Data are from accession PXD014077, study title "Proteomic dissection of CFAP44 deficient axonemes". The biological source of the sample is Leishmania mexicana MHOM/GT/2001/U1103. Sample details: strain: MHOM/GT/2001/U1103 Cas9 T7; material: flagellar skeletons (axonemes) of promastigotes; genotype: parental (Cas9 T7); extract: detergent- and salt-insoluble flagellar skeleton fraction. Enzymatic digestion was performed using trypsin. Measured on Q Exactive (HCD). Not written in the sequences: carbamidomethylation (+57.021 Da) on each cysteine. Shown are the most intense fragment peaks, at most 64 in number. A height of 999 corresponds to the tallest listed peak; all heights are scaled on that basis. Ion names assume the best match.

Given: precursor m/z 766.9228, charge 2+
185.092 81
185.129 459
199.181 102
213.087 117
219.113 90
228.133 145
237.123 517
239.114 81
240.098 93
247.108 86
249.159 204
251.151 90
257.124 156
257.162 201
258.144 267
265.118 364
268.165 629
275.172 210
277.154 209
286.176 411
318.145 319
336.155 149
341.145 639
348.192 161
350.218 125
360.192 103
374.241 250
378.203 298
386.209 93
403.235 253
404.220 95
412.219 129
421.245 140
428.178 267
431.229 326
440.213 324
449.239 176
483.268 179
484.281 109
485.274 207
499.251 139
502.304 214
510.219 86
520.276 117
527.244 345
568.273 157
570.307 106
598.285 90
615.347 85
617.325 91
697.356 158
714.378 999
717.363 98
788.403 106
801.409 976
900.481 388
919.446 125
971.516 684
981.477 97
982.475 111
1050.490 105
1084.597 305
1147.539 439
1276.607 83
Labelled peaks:
- 275.17: y2 +QK
- 374.24: y3 +V
- 502.30: y4 +Q
- 617.33: y5 +D
- 714.38: y6 +P
- 801.41: y7 +S
- 900.48: y8 +V
- 971.52: y9 +A
- 1084.60: y10 +L
- 185.13: b2 +LA
- 286.18: b3 +T
- 449.24: b4 +Y
- 257.16: y2-H2O
- 258.14: y2-NH3
- 485.27: y4-NH3
- 697.36: y6-NH3
- 268.17: b3-H2O
- 431.23: b4-H2O
- 615.35: b6-H2O
- 421.25: a4
- 185.09: SP internal
- 213.09: PD internal
- 228.13: QV internal
- 237.12: TY-CO internal
- 247.11: TY-H2O internal
- 249.16: YL-CO internal
- 265.12: TY internal
- 277.15: YL internal
- 318.15: ATY-H2O internal
- 336.16: ATY internal
- 341.15: PDQ internal
- 348.19: YLA internal
- 360.19: TYL-H2O internal
- 378.20: TYL internal
- 428.18: SPDQ internal
- 440.21: PDQV internal
- 568.27: PDQVQ internal
Top candidate: LATYLAVSPDQVQK 0.99
Modified residues: none
Chemical formula: C69H113N17O22
Calculated monoisotopic mass: 1531.8246 Da
Error: +4.2 ppm
Share of listed intensity explained: 76%
Bonds covered: 11 of 13
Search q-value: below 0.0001
Measured neutral mass: 1531.831 Da